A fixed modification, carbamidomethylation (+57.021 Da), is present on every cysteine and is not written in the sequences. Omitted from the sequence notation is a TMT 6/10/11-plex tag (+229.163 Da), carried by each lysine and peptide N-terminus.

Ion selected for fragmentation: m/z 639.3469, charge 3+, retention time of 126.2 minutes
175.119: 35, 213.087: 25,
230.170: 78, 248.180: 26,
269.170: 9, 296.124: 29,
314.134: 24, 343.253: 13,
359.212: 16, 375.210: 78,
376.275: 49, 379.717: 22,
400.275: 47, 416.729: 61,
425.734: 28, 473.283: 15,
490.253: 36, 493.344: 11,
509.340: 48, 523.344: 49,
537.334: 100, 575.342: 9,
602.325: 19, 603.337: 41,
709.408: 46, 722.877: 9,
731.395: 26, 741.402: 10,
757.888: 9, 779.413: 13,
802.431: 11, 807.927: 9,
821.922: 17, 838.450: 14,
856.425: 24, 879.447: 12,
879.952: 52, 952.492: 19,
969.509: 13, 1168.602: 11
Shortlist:
1) EMLQAQLDREAQVR (99%)
Modified residues: only the fixed ones
Chemical formula: C77[13C]4H139N24[15N]O26S
Monoisotopic mass: 1915.0148 Da
Backbone bonds with an ion: 11 of 13
Organism: Homo sapiens
Measured neutral mass: 1915.019 Da
Annotated peaks:
175.119 → y1 +R
473.283 → y4 +AQV
602.325 → y5 +E
379.717 → y6 2+ +R
779.413 → y13 2+
359.212 → b1 +E
490.253 → b2 +M
603.337 → b3 +L
731.395 → b4 +Q
802.431 → b5 +A
757.888 → b11 2+
821.922 → b12 2+ +Q
741.402 → y6-NH3
856.425 → y7-NH3
969.509 → y8-NH3
1168.602 → y10-NH3
575.342 → a3
230.170 → whole tag

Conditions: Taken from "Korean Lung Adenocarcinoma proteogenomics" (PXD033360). The sample material stems from Homo sapiens. Sample conditions: material: lung tissue; clinical group: never-smoker lung adenocarcinoma without EGFR or ALK alteration; extract: tryptic peptides, high-pH reversed-phase fraction, global proteome; fraction: 10. Proteins were digested with trypsin. The peptide ions were fragmented by HCD; the mass spectrometer was Q Exactive.